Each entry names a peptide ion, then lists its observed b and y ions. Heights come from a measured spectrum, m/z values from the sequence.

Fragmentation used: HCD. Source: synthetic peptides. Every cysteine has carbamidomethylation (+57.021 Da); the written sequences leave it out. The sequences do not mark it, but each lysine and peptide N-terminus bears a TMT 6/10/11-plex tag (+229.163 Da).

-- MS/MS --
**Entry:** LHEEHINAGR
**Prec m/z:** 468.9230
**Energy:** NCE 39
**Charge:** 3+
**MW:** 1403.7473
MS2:
175.119 <300> "y1+"
232.140 <90> "y2+"
240.660 <210> "b2++"
303.178 <190> "y3+"
305.182 <190> "b3++"
334.185 <220> "y6++"
343.254 <500> "b1+"
369.703 <210> "b4++"
417.220 <1000> "y4+"
438.232 <370> "b5++"
480.313 <600> "b2+"
530.305 <860> "y5+"
531.757 <60> "y9++"
609.356 <480> "b3+"
667.363 <230> "y6+"
738.398 <720> "b4+"
796.406 <110> "y7+"
925.449 <100> "y8+"

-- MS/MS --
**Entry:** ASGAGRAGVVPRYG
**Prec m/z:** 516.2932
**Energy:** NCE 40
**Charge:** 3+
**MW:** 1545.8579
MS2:
239.103 <42> "y2+"
246.632 <4> "y4++"
296.166 <6> "y5++"
301.207 <32> "b1+"
365.214 <66> "b6++"
388.239 <22> "b2+"
395.204 <12> "y3+"
429.243 <20> "b8++"
445.261 <62> "b3+"
478.777 <131> "b9++"
492.257 <147> "y4+"
516.291 <1000> "y10++"
528.312 <179> "b10++"
551.809 <8> "y11++"
573.319 <50> "b5+"
576.838 <20> "b11++"
580.320 <12> "y12++"
591.325 <95> "y5+"
623.836 <46> "y13++"
690.393 <22> "y6+"
747.415 <103> "y7+"
818.452 <115> "y8+"
956.547 <10> "b9+"

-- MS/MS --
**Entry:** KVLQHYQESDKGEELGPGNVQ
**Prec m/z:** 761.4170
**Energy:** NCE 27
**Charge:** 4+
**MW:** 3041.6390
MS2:
147.076 <710> "y1+"
246.145 <237> "y2+"
464.323 <26> "b4++"
514.262 <184> "y5+"
532.853 <105> "b5++"
571.283 <158> "y6+"
614.384 <105> "b6++"
678.414 <79> "b7++"
682.065 <105> "b11+++"
684.367 <53> "y7+"
742.935 <79> "b8++"
744.086 <184> "b13+++"
787.100 <553> "b14+++"
824.795 <921> "b15+++"
843.802 <816> "b16+++"
876.153 <26> "b17+++"
895.160 <237> "b18+++"
933.174 <1000> "b19+++"
966.197 <447> "b20+++"
1115.625 <26> "b13++"
1265.199 <26> "b16++"

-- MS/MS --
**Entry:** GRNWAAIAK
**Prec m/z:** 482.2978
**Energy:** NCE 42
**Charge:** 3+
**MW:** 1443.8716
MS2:
222.150 <220> "b2++"
279.172 <180> "b3++"
287.192 <50> "b1+"
372.211 <120> "b4++"
376.276 <500> "y1+"
407.730 <300> "b5++"
443.248 <380> "b6++"
447.313 <1000> "y2+"
499.790 <140> "b7++"
535.309 <40> "b8++"
557.336 <40> "b3+"
560.397 <310> "y3+"
631.434 <310> "y4+"
702.471 <130> "y5+"
743.415 <30> "b4+"
814.452 <100> "b5+"
885.489 <160> "b6+"
888.550 <30> "y6+"
998.573 <50> "b7+"
1069.610 <20> "b8+"

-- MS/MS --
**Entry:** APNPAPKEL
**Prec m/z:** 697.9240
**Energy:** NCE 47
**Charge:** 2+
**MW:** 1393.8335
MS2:
301.207 <960> "b1+"
358.231 <40> "y4++"
393.750 <10> "y5++"
398.260 <90> "b2+"
512.303 <430> "b3+"
609.356 <80> "b4+"
618.402 <130> "y3+"
680.393 <100> "b5+"
715.455 <1000> "y4+"
786.492 <120> "y5+"
883.545 <180> "y6+"
997.588 <20> "y7+"
1094.641 <30> "y8+"

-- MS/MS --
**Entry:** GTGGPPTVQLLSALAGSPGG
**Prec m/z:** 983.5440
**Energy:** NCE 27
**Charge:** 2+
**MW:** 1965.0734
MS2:
230.114 <1000> "y3+"
317.146 <153> "y4+"
502.282 <102> "b4+"
696.388 <492> "b6+"
896.504 <288> "b8+"
1024.562 <288> "b9+"
1250.731 <220> "b11+"
1337.763 <136> "b12+"
1408.800 <119> "b13+"
1521.884 <203> "b14+"
1592.921 <119> "b15+"
1736.974 <169> "b17+"

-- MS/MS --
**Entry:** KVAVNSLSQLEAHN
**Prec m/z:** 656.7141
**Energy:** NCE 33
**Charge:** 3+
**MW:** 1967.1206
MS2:
133.061 <129> "y1+"
270.120 <600> "y2+"
294.218 <171> "b1++"
341.157 <229> "y3+"
343.752 <71> "b2++"
379.270 <257> "b3++"
428.805 <186> "b4++"
470.199 <57> "y4+"
485.826 <229> "b5++"
529.342 <428> "b6++"
585.884 <414> "b7++"
587.428 <71> "b1+"
629.400 <514> "b8++"
693.429 <1000> "b9++"
749.971 <443> "b10++"
798.374 <43> "y7+"
814.493 <671> "b11++"
850.011 <300> "b12++"
1170.761 <57> "b7+"
1257.793 <43> "b8+"
1385.852 <29> "b9+"

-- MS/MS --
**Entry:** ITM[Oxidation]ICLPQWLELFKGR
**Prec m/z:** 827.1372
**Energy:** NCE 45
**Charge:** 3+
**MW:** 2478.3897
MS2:
175.119 <531> "y1+"
232.140 <185> "y2+"
343.254 <1000> "b1+"
425.279 <148> "y5++"
444.302 <914> "b2+"
489.800 <86> "y6++"
589.398 <123> "y3+"
591.337 <753> "b3+"
704.421 <321> "b4+"
736.467 <161> "y4+"
751.938 <173> "y10++"
849.551 <309> "y5+"
864.452 <284> "b5+"
977.536 <86> "b6+"
978.593 <407> "y6+"
1091.677 <506> "y7+"
1277.757 <346> "y8+"
1405.815 <99> "y9+"
1502.868 <457> "y10+"

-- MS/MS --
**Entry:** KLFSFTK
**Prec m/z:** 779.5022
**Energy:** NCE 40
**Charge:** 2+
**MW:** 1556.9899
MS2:
376.276 <420> "y1+"
467.810 <60> "b4++"
477.323 <290> "y2+"
541.344 <30> "b5++"
587.428 <1000> "b1+"
591.868 <20> "b6++"
624.392 <190> "y3+"
700.512 <380> "b2+"
711.424 <360> "y4+"
847.581 <320> "b3+"
858.492 <340> "y5+"
934.613 <260> "b4+"
971.576 <390> "y6+"
1081.681 <160> "b5+"
1182.729 <110> "b6+"

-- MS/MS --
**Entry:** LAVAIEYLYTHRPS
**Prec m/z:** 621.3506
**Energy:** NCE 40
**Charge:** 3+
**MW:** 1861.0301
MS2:
203.103 <60> "y2+"
248.635 <50> "y4++"
299.159 <40> "y5++"
343.254 <120> "b1+"
359.204 <100> "y3+"
380.690 <30> "y6++"
414.291 <290> "b2+"
437.233 <10> "y7++"
496.263 <160> "y4+"
513.360 <520> "b3+"
584.397 <1000> "b4+"
597.310 <270> "y5+"
697.481 <370> "b5+"
760.374 <410> "y6+"
826.524 <490> "b6+"
873.458 <160> "y7+"
989.587 <90> "b7+"
1036.521 <100> "y8+"
1102.671 <20> "b8+"
1165.564 <50> "y9+"

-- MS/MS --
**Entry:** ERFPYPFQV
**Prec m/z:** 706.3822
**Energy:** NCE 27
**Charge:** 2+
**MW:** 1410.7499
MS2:
246.145 <110> "y2+"
359.213 <60> "b1+"
461.753 <100> "b5++"
490.266 <300> "y4+"
510.279 <120> "b6++"
515.314 <70> "b2+"
583.813 <200> "b7++"
647.843 <1000> "b8++"
662.382 <90> "b3+"
750.382 <80> "y6+"
922.498 <230> "b5+"
1053.552 <40> "y8+"
1166.620 <130> "b7+"

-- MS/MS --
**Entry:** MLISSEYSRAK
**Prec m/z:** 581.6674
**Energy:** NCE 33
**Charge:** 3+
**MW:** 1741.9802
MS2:
302.211 <40> "y3++"
345.727 <90> "y4++"
361.211 <530> "b1+"
376.276 <520> "y1+"
427.258 <1000> "y5++"
447.313 <650> "y2+"
474.295 <390> "b2+"
535.296 <60> "y7++"
578.812 <220> "y8++"
587.379 <440> "b3+"
635.354 <290> "y9++"
648.845 <210> "b9++"
674.411 <350> "b4+"
684.363 <50> "b10++"
691.896 <460> "y10++"
761.443 <130> "b5+"
890.485 <440> "b6+"
1053.549 <40> "b7+"
1156.616 <90> "y8+"

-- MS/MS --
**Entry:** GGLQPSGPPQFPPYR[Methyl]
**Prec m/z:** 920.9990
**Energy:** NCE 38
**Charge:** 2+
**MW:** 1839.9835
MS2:
189.135 <320> "y1+"
287.192 <90> "b1+"
344.213 <240> "b2+"
457.297 <570> "b3+"
546.303 <360> "y4+"
585.356 <1000> "b4+"
693.372 <120> "y5+"
769.441 <170> "b6+"
826.462 <370> "b7+"
918.483 <60> "y7+"
923.515 <40> "b8+"
1015.536 <160> "y8+"
1072.557 <100> "y9+"
1148.626 <120> "b10+"
1159.589 <60> "y10+"
1256.642 <500> "y11+"
1295.695 <110> "b11+"
1384.701 <50> "y12+"
1497.785 <40> "y13+"